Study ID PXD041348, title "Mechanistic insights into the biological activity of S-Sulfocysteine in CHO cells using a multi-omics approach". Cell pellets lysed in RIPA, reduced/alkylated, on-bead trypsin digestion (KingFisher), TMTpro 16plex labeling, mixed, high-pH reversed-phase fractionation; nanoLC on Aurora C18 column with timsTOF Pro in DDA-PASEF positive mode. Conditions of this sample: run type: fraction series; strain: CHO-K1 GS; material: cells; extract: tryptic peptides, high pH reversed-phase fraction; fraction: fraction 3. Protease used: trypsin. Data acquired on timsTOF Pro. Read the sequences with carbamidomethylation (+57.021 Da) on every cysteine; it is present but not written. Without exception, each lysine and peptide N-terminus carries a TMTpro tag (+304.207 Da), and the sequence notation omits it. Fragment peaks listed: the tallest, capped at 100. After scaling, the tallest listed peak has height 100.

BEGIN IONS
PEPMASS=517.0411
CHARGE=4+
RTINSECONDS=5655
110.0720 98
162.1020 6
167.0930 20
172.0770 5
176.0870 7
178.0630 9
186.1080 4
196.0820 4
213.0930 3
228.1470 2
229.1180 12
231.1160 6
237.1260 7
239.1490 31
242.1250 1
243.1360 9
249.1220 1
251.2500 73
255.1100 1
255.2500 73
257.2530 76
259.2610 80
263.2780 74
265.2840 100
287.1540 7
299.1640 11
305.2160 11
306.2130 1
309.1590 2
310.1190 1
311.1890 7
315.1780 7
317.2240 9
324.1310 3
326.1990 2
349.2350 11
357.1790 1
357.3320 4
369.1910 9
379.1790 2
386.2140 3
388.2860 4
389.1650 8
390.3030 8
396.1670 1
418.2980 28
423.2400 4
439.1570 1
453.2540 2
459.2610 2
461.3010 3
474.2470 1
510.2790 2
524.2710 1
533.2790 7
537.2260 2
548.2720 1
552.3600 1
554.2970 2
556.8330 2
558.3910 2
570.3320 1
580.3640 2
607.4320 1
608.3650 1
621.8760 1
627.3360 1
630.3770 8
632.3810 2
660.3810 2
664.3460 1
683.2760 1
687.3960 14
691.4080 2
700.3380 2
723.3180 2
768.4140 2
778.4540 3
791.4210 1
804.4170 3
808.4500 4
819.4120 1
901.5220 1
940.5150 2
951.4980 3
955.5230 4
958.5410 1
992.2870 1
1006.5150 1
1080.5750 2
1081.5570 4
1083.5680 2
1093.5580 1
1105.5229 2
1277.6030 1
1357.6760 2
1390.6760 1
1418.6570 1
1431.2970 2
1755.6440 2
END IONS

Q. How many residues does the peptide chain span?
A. 12 residues.

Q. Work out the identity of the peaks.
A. 110.0720 [imm(H)], 418.2980 [b(1)], 687.3960 [b(4)], 305.2160 [whole tag], 369.1910 [y(3)-NH3], 630.3770 [b(3)], 390.3030 [a(1)], 533.2790 [y(4)], 386.2140 [y(3)], 556.8330 [y(6)^2]

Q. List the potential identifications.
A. LPDGHEFKFPNR
Assignment confidence: confident, 99%

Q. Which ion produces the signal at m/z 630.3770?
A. m/z 630.3770 represents b(3), namely the first 3 residues (LPD), charge 1+.

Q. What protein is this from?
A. Galectin-1 (LGALS1, P48538), residues 101 to 112.

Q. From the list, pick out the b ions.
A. b1, b3 and b4.

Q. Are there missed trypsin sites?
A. Missed sites: 1, after K8.